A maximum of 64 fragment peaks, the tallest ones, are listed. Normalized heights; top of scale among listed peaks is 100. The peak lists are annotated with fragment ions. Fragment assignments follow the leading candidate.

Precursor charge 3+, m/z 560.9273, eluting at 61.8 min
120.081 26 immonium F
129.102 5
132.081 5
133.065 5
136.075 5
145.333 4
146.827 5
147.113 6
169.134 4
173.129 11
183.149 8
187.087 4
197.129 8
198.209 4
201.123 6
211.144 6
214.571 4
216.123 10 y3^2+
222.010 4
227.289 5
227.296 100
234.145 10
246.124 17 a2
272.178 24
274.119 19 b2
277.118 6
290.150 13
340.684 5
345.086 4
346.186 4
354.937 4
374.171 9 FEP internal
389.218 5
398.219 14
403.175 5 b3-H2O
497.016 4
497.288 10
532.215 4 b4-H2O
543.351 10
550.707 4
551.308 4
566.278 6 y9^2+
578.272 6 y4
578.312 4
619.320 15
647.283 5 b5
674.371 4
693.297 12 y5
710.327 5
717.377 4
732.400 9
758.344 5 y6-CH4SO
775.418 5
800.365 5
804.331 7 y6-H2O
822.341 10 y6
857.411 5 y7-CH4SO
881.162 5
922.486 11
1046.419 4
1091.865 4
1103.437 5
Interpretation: SWFEPLVEDM[+15.9949]QRQ
Confidence: high, 99%
PTMs: oxidation on M10
Monoisotopic mass: 1679.7614 Da
Error: -0.8 ppm
Share of listed intensity explained: 27%
Bonds covered: 7 of 12
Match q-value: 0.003
Neutral mass: 1679.760 Da

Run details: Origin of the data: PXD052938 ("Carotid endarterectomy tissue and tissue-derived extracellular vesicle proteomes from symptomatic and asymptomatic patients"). The sample was taken from Homo sapiens. The digesting enzyme was trypsin. The spectra come from Orbitrap Exploris 480, and fragmentation was by HCD.